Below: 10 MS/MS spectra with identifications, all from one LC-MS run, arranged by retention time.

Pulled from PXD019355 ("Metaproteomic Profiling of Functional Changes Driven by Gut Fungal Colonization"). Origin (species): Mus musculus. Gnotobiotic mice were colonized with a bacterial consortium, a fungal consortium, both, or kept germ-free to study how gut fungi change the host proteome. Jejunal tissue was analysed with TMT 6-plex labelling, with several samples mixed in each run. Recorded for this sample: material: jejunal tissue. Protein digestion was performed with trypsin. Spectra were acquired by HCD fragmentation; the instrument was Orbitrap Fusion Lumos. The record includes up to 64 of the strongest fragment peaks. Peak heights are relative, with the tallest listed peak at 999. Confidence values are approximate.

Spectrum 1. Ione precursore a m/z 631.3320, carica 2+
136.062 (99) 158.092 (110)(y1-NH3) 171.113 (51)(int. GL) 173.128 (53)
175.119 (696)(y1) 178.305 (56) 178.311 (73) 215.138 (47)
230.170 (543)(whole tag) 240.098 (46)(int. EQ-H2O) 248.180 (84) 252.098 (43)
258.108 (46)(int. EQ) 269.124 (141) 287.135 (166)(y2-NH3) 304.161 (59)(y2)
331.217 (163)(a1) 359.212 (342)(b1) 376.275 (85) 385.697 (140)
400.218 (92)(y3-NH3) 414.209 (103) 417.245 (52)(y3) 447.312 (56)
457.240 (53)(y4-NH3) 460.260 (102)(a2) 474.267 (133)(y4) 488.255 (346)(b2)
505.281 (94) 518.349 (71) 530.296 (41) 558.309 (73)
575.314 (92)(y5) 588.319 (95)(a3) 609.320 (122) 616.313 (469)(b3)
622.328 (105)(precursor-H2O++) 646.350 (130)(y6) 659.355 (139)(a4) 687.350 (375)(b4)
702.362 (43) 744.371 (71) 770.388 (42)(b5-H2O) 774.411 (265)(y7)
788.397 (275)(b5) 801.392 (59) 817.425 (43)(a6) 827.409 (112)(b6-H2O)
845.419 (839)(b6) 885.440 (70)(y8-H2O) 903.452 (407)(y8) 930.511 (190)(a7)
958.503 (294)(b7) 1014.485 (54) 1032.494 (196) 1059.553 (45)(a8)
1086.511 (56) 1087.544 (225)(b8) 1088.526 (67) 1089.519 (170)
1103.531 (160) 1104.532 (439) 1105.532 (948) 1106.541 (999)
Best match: (tmt)-EEQATGLER
Confidence: 99%
Monoisotopic mass: 1260.6513 Da | Bond coverage: 8 of 8 | Stretches of unproven order: none

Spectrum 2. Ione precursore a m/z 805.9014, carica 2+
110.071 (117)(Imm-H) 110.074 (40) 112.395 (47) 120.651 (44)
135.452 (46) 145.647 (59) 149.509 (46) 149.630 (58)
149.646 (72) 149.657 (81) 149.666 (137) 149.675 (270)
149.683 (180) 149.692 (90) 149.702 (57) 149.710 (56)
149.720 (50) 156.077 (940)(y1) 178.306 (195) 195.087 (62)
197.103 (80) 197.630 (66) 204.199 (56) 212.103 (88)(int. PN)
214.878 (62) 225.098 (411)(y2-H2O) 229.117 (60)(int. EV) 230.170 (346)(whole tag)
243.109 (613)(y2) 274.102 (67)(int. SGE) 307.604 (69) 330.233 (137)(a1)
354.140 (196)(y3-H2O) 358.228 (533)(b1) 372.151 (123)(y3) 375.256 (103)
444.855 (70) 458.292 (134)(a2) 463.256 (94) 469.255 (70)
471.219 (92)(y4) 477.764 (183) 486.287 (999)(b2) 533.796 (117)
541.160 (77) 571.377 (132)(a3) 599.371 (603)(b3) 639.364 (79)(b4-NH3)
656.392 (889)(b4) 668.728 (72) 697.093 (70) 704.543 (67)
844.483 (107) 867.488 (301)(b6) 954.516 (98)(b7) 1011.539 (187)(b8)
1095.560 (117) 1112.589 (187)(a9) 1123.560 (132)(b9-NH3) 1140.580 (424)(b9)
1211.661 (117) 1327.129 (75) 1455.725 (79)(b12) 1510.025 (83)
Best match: (tmt)-QQLGPNSGEVESH
Confidence: 99%
Monoisotopic mass: 1609.7899 Da | Bond coverage: 11 of 12 | Stretches of unproven order: P5-N6

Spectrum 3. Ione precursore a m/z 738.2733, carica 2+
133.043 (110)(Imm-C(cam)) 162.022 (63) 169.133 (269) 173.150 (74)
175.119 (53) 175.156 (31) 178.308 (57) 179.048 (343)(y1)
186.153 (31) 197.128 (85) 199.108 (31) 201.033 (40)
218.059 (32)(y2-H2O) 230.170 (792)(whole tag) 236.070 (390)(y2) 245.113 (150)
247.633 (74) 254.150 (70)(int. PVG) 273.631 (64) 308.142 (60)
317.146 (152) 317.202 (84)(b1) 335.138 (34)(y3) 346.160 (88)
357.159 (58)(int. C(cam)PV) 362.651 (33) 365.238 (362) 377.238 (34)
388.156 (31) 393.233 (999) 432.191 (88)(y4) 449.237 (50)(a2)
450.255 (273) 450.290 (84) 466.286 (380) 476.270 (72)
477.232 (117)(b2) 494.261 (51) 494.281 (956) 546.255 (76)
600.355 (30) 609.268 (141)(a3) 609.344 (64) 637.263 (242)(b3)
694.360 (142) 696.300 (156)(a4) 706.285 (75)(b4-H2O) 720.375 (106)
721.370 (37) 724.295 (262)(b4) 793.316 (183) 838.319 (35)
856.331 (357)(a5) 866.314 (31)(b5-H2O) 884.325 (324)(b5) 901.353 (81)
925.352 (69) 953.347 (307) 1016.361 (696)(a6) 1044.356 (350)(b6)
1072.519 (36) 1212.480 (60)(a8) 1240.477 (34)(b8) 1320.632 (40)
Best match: (tmt)-SC(cam)C(cam)SC(cam)C(cam)PVGC(cam)
Confidence: 99%
Monoisotopic mass: 1474.5334 Da | Bond coverage: 9 of 9 | Stretches of unproven order: none

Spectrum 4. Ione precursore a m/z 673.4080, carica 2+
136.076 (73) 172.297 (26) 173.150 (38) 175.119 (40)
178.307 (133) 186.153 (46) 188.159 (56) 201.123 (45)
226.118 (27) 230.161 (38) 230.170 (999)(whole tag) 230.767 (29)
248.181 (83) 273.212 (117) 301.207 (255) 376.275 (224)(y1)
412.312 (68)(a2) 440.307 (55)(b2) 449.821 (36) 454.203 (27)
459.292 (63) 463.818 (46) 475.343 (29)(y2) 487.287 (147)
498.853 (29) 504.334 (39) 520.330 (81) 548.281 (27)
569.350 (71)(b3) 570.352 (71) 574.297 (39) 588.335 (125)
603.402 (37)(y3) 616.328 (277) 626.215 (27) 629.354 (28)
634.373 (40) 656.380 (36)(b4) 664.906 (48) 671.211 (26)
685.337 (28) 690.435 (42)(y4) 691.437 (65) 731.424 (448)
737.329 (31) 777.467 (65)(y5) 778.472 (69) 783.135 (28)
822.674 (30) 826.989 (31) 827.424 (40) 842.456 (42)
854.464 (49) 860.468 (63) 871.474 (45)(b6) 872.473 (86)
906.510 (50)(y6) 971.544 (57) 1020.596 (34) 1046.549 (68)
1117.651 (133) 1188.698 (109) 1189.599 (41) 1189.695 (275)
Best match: (tmt)-PLESSQVK(tmt)
Confidence: 90%
Monoisotopic mass: 1344.8019 Da | Bond coverage: 6 of 7 | Stretches of unproven order: P1-L2

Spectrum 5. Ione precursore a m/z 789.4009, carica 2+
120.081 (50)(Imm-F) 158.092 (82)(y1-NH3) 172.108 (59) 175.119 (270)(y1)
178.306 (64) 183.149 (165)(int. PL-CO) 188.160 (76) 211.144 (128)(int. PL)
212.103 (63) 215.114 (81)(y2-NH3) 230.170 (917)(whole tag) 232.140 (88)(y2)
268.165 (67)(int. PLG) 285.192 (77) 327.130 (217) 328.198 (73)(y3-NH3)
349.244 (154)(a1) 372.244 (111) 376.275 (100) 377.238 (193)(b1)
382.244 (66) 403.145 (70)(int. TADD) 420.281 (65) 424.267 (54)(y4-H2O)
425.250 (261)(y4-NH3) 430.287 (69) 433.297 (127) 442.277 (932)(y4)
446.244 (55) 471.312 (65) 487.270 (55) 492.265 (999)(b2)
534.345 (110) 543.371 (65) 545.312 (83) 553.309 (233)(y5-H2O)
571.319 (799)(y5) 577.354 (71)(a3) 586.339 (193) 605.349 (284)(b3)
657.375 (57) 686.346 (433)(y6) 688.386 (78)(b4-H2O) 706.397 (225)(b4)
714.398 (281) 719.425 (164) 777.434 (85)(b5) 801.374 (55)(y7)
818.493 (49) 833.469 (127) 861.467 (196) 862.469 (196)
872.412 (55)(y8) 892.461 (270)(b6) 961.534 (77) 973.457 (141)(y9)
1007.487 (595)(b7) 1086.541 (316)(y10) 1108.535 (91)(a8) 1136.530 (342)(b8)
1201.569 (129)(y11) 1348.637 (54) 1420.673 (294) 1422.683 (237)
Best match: (tmt)-FDITADDEPLGR
Confidence: 99%
Monoisotopic mass: 1576.7936 Da | Bond coverage: 10 of 11 | Stretches of unproven order: P9-L10

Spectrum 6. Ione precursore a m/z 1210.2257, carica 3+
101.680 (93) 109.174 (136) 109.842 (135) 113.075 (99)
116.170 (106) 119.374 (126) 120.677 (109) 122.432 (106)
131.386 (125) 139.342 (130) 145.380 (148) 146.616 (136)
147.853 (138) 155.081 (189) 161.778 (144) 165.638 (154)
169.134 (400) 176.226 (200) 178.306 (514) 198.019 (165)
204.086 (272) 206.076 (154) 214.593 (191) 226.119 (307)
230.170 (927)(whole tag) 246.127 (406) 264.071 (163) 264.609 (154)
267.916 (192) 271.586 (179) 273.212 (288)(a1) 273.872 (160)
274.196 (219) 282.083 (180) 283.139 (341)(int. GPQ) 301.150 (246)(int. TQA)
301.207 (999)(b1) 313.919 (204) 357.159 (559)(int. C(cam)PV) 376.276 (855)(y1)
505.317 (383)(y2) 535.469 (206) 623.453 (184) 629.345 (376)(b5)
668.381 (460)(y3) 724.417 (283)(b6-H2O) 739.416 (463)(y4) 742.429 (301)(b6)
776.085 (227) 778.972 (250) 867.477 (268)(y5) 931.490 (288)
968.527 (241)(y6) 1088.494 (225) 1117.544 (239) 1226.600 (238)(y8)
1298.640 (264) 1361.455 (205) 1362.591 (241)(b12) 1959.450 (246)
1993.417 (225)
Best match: (tmt)-APGSSLGC(cam)GEGC(cam)GPQGC(cam)PVC(cam)LAEETQAYEK(tmt) via the M+1 peak
Confidence: 90%
Monoisotopic mass: 3626.6515 Da | Bond coverage: 11 of 29 | Stretches of unproven order: P2-S5, G7-C12, G13-A22

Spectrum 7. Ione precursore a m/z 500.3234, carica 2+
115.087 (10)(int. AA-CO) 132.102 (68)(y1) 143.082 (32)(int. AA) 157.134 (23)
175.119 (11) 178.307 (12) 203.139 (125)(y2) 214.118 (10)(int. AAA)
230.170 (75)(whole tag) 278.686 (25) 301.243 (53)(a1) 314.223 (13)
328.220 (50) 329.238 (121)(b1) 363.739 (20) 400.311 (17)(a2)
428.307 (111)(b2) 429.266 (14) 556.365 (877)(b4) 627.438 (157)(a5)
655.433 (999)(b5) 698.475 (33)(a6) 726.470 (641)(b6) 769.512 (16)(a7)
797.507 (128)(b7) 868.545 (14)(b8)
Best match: (tmt)-VVAGVAAAL
Confidence: 99%
Monoisotopic mass: 998.6327 Da | Bond coverage: 7 of 8 | Stretches of unproven order: A3-G4

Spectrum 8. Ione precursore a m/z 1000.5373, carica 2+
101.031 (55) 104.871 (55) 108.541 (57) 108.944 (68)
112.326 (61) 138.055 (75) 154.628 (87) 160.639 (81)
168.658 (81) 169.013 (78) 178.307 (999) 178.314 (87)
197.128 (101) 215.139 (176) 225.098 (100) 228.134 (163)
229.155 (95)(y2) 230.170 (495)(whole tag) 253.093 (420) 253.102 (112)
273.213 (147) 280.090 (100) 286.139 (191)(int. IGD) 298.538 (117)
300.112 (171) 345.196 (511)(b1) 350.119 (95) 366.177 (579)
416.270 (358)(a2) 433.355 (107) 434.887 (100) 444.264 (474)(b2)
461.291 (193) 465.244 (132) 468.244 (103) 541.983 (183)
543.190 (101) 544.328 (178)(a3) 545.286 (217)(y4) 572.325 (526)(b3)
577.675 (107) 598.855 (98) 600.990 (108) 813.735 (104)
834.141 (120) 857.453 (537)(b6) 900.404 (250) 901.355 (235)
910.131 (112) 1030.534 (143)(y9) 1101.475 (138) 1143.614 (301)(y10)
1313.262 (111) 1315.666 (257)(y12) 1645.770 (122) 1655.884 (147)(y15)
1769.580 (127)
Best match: (tmt)-DVQIGDIVTVGEC(cam)RPL
Confidence: 99%
Monoisotopic mass: 1999.0611 Da | Bond coverage: 8 of 15 | Stretches of unproven order: G5-D6, V8-E12, C13-R14, P15-L16

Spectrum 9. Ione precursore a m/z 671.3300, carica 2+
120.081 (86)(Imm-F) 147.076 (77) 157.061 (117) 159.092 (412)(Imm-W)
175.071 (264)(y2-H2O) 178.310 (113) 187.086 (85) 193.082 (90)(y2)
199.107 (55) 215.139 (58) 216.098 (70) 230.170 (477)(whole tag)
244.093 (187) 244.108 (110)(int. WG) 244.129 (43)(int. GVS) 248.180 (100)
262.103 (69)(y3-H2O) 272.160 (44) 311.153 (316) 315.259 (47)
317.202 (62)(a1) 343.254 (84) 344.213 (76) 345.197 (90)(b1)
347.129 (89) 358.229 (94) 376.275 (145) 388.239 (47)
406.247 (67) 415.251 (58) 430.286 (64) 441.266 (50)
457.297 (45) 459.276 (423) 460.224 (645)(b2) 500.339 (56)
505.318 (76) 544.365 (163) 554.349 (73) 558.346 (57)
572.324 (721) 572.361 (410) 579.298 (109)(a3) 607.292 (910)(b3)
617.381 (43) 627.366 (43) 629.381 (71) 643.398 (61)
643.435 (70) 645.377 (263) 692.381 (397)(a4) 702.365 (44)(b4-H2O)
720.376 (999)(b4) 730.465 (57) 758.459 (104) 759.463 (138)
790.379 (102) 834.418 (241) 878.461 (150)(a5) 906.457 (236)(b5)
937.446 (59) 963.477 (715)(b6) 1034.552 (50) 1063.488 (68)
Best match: (tmt)-DDFLWGVSSS
Confidence: 99%
Monoisotopic mass: 1340.6451 Da | Bond coverage: 7 of 9 | Stretches of unproven order: V7-S8

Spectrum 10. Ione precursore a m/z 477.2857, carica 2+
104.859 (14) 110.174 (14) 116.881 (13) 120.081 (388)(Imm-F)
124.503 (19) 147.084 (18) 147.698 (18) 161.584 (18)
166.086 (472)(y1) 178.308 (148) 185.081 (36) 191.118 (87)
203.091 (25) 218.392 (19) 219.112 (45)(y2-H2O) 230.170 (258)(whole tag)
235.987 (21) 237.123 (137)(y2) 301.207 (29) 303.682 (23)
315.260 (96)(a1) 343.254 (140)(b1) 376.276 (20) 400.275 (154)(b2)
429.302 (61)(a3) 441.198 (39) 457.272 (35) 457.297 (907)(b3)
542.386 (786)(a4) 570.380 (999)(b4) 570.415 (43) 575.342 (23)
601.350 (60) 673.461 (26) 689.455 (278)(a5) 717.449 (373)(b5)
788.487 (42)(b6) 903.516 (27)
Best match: (tmt)-IGGIFAF
Confidence: 99%
Monoisotopic mass: 952.5585 Da | Bond coverage: 6 of 6 | Stretches of unproven order: none